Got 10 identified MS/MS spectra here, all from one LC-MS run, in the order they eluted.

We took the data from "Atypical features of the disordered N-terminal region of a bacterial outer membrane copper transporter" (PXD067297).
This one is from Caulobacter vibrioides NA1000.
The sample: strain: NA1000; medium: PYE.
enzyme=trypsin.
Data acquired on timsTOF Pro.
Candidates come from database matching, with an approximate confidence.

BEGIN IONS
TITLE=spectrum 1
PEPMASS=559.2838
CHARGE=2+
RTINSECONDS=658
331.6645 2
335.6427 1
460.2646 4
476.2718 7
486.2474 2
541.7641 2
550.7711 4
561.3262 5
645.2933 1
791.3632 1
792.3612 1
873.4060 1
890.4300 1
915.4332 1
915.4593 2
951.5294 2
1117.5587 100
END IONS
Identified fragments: y3 +RER at 460.2646, y5^2+ +SD at 331.6645, y6 +E at 791.3632, y7 +V at 890.4300, y5-NH3 at 645.2933, y7-NH3 at 873.4060, prec-NH3^2+ at 550.7711, prec at 1117.5587
Match: NLVESDRER (0.90)
Molecular formula: C44H76N16O18 | Residues the ladder does not order: N1-L2, S5-D6, R7-R9

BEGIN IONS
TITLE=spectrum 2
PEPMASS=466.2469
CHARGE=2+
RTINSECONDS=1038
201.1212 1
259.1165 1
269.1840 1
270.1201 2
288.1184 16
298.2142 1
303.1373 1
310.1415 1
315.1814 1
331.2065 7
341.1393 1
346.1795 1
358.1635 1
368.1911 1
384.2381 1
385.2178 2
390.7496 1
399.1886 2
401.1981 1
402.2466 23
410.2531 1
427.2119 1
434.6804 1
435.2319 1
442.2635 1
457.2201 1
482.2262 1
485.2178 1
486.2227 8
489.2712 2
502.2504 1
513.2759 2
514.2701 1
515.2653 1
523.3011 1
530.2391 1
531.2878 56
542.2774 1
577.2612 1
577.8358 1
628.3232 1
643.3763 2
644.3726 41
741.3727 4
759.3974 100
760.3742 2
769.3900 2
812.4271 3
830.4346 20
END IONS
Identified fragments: y3 +GVR at 331.2065, y4 +A at 402.2466, y5 +E at 531.2878, y6 +I at 644.3726, y7 +D at 759.3974, y8 +A at 830.4346, b3 +TAD at 288.1184, b4 +I at 401.1981, b5 +E at 530.2391, y4-NH3 at 385.2178, y5-H2O at 513.2759, y8-H2O at 812.4271, a5 at 502.2504
Match: TADIEAGVR (0.99)
Molecular formula: C38H66N12O15 | Residues the ladder does not order: G7-R9

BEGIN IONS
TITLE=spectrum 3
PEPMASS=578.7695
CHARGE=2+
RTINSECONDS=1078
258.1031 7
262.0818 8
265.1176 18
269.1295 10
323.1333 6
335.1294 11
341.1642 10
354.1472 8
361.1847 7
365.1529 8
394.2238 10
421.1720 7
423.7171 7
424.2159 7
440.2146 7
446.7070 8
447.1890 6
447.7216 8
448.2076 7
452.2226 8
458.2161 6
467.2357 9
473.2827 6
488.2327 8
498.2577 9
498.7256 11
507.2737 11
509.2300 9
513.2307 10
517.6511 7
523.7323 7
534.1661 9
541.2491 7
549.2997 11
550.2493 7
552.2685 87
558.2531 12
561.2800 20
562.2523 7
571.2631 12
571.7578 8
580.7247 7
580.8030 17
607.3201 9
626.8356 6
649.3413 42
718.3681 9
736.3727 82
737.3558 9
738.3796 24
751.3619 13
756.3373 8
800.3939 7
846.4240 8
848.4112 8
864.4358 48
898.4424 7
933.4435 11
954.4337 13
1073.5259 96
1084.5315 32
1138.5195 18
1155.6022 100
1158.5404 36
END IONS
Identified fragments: y4 at 507.2737, y6 +AA at 649.3413, y7 +S at 736.3727, y8 +Q at 864.4358, b3 +YEQ at 421.1720, y5-NH3 at 561.2800, y7-H2O at 718.3681, y8-H2O at 846.4240, y8-H2O^2+ at 423.7171, y9-H2O^2+ at 488.2327, a2 at 265.1176, y8-H2O^2+ isotope at 424.2159
Match: YEQSAANFAR (0.90)
Molecular formula: C50H73N15O17 | Residues the ladder does not order: Y1-E2, N7-R10

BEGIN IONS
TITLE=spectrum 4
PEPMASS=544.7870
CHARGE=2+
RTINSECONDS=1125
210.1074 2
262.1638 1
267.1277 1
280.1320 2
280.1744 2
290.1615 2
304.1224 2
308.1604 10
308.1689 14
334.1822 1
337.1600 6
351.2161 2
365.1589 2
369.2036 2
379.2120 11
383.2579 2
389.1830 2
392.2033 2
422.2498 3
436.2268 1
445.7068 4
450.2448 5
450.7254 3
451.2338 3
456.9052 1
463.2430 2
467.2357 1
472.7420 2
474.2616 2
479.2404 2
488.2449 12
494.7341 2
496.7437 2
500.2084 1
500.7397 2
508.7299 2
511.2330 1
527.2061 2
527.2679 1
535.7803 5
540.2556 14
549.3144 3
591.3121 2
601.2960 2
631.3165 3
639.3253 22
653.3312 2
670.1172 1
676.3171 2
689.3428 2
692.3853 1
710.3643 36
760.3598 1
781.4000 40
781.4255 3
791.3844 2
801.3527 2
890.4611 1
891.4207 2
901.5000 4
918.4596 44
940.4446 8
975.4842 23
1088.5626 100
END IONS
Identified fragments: y4 at 540.2556, y5 +V at 639.3253, y6 +A at 710.3643, y7 +A at 781.4000, y8 +H at 918.4596, y9 +G at 975.4842, y9^2+ at 488.2449, b3 +LGH at 308.1689, b4 +A at 379.2120, b5 +A at 450.2448, b6 +V at 549.3144, b3-H2O at 290.1615, a3 at 280.1744, a4 at 351.2161, a5 at 422.2498, prec-H2O^2+ at 535.7803, prec at 1088.5626, internal-GHAA at 337.1600
Match: LGHAAVMAYR (0.99)
Molecular formula: C48H77N15O12S | Residues the ladder does not order: M7-R10

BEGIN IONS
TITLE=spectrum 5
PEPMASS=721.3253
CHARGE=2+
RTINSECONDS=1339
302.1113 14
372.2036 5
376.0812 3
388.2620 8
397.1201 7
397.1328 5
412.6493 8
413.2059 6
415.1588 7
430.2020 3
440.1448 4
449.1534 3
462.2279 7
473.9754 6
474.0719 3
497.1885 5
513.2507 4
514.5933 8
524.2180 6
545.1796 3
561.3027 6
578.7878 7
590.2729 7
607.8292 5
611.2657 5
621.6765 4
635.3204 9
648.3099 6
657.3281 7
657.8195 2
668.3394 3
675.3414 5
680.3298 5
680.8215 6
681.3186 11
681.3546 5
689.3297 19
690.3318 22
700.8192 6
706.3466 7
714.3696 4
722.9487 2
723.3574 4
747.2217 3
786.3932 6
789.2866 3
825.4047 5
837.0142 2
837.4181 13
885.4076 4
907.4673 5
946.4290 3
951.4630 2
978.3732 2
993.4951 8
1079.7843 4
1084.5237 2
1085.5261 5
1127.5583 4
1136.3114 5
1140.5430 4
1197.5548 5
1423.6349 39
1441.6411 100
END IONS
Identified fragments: y6 at 837.4181, y8 +GV at 993.4951, y9 +M[Oxidation] at 1140.5430, y10 +G at 1197.5548, b3 +M[Oxidation]PG at 302.1113, b4 +M[Oxidation] at 449.1534, y5-NH3 at 657.3281, y10-H2O^2+ at 590.2729, prec-CH4SO^2+ at 689.3297, prec at 1441.6411
Match: M[Oxidation]PGM[Oxidation]GVYEEQIR (0.90)
Molecular formula: C60H96N16O21S2 | Residues the ladder does not order: M1-P2, G5-V6, Y7-R12

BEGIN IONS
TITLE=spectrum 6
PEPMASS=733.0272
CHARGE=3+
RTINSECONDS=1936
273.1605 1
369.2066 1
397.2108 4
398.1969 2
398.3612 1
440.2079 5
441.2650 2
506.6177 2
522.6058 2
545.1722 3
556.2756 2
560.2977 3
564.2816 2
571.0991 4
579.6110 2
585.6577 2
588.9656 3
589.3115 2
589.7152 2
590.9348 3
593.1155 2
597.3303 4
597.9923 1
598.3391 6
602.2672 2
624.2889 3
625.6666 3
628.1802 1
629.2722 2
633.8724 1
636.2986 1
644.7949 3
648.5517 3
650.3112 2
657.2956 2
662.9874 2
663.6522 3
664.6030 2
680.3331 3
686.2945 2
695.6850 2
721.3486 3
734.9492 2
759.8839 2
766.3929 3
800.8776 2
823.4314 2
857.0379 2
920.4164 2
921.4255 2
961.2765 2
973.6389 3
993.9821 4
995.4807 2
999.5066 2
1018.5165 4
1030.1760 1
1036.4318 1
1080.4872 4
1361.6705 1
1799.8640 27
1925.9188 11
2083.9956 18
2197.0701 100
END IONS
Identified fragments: y5 at 597.3303, y8 +HFH at 1018.5165, y11 +EDV at 1361.6705, y18^2+ at 993.9821, y18^3+ at 662.9874, y19 +P at 2083.9956, b4 at 397.2108, b7 +PAD at 680.3331, b11 at 1080.4872, b15^2+ at 800.8776, b18 +PVE at 1925.9188, prec at 2197.0701
Match: LPGEPADGVEDVHFHPVEPR (0.90)
Molecular formula: C98H145N27O31 | Residues the ladder does not order: G3-E4, P5-D7, G8-V9, E10-D11, H13-H15, P16-E18, P19-R20

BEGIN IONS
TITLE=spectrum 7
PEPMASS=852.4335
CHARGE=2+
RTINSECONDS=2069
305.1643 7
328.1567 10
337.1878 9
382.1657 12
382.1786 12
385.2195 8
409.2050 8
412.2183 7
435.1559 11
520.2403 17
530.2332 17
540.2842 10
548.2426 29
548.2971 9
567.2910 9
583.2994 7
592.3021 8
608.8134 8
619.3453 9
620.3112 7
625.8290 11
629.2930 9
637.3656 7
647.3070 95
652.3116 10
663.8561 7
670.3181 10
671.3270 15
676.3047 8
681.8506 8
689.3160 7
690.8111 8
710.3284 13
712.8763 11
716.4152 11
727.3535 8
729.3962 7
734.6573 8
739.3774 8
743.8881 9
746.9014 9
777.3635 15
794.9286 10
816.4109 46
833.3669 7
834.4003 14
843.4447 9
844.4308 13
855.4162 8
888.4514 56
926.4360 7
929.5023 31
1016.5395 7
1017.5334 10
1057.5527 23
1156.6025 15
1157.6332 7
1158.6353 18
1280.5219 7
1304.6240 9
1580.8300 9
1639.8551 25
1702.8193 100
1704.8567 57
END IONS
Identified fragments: y8 at 816.4109, y9 +I at 929.5023, y10 +Q at 1057.5527, b4 at 435.1559, b5 +L at 548.2426, b6 +V at 647.3070, b8 +QI at 888.4514, b9 +K at 1016.5395, b5-H2O at 530.2332, b6-H2O at 629.2930, b10-H2O^2+ at 548.2971, a5 at 520.2403, internal-KPGE at 412.2183
Match: TGM[Oxidation]ELVQIKPGEGISE (0.90)
Molecular formula: C72H122N18O27S | Residues the ladder does not order: T1-E4, P10-E16

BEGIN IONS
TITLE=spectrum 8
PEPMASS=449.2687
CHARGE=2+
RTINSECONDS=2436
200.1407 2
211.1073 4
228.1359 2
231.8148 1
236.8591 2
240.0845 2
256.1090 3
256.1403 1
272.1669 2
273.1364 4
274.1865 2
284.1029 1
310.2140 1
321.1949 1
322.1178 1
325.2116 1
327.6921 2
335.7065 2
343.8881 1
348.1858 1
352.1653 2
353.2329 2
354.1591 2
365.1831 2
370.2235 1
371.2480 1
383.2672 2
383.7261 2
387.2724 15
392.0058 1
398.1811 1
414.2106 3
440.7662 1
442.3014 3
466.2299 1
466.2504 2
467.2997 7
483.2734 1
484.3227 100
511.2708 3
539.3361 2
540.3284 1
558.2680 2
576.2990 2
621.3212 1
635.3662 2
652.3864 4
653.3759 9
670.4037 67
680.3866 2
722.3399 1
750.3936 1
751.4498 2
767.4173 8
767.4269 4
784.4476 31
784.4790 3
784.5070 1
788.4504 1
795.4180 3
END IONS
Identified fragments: y2 +VR at 274.1865, y3 +L at 387.2724, y4 +P at 484.3227, y5 +W at 670.4037, y5^2+ at 335.7065, y6 +N at 784.4476, b2 +LN at 228.1359, b3 +W at 414.2106, b4 +P at 511.2708, y4-NH3 at 467.2997, y5-NH3 at 653.3759, y6-NH3 at 767.4173, b2-NH3 at 211.1073, a2 at 200.1407, a4 at 483.2734, internal-PLV at 310.2140, internal-NWP at 398.1811
Match: LNWPLVR (0.99)
Molecular formula: C43H68N12O9 | Residues the ladder does not order: V6-R7

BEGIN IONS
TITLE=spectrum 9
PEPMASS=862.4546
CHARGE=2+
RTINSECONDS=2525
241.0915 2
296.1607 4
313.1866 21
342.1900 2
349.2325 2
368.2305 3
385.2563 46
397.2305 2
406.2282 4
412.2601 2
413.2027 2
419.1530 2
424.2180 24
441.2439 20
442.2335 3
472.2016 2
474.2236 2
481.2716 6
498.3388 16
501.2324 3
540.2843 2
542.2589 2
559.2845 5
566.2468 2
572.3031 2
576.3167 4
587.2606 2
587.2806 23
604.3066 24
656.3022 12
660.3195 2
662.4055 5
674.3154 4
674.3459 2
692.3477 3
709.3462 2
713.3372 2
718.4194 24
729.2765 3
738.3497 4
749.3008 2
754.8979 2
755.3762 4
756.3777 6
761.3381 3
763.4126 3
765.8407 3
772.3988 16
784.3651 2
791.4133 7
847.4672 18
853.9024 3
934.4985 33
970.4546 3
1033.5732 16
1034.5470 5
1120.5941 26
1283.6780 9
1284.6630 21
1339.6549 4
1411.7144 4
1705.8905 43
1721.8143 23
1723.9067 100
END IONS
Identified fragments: y3 +PLR at 385.2563, y4 +L at 498.3388, y6 +GY at 718.4194, y7 +E at 847.4672, y8 +S at 934.4985, y9 +V at 1033.5732, y10 +S at 1120.5941, y11 +Y at 1283.6780, y12 +Q at 1411.7144, b3 +QAL at 313.1866, b4 +Q at 441.2439, b5 +Y at 604.3066, b12 at 1339.6549, y3-NH3 at 368.2305, b3-NH3 at 296.1607, b4-NH3 at 424.2180, b5-NH3 at 587.2806, b6-NH3 at 674.3154, b7-H2O at 772.3988, a5 at 576.3167, prec at 1723.9067
Match: QALQYSVSEGYLPLR (0.99)
Molecular formula: C78H122N20O24 | Residues the ladder does not order: Q1-L3, G10-Y11, P13-R15

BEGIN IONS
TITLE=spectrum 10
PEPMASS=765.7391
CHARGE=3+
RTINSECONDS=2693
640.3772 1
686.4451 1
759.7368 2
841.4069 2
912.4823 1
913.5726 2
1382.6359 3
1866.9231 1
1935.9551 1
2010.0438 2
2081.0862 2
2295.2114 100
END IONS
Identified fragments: y9 at 913.5726, y13^2+ at 640.3772, y18^2+ at 912.4823, y19 +W at 2010.0438, y20 +A at 2081.0862, b13 at 1382.6359, b16^2+ +VEA at 841.4069, prec-H2O^3+ at 759.7368, prec at 2295.2114
Match: ITAWTGDRDAAHSVEAAIALVK (0.90)
Molecular formula: C101H163N29O32 | Residues the ladder does not order: I1-T2, T5-D9, A10-S13, V14-A16, A17-K22